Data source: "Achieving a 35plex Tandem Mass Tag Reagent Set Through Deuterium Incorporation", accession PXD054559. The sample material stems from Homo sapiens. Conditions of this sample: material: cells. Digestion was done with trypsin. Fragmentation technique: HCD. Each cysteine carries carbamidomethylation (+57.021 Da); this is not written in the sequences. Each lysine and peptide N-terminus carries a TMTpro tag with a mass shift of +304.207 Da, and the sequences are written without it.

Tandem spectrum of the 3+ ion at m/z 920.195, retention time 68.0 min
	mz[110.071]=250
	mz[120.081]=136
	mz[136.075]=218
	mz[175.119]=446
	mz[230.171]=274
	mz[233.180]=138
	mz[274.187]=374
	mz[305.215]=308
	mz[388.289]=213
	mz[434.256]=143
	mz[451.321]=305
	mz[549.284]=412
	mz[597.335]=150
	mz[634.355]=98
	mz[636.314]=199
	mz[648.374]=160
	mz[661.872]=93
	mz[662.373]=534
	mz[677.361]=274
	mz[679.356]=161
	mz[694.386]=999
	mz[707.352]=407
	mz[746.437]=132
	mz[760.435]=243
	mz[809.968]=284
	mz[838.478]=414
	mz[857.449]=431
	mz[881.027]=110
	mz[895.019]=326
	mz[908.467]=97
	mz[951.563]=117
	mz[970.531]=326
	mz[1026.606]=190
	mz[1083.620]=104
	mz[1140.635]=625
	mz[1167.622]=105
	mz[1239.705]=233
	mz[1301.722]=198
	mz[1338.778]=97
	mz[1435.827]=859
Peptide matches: {"EDSAPSKPVVGIIYPPPEVR": "99%"}
Mods: only the fixed ones | Calculated monoisotopic mass: 2757.5562 Da | Explained intensity: 79% | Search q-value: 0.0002 | Protein match: Splicing factor 3A subunit 1 (SF3A1, Q15459) | Protein positions: 31-50
Identified fragments: 694.386 is y6; 1435.827 is y13; 1140.635 is y10; 662.373 is b7++; 175.119 is y1; 857.449 is y7; 838.478 is b11++; 549.284 is b2; 707.352 is b4; 274.187 is y2; 970.531 is y8; 895.019 is b12++; 305.215 is cleaved tag; 809.968 is b10++; 677.361 is y6-NH3; 760.435 is b9++; 1239.705 is y11; 136.075 is imm Y; 636.314 is b3; 1026.606 is y16++; 679.356 is a4; 597.335 is y5; 434.256 is b1; 951.563 is b13++; 1083.620 is y9; 1338.778 is y12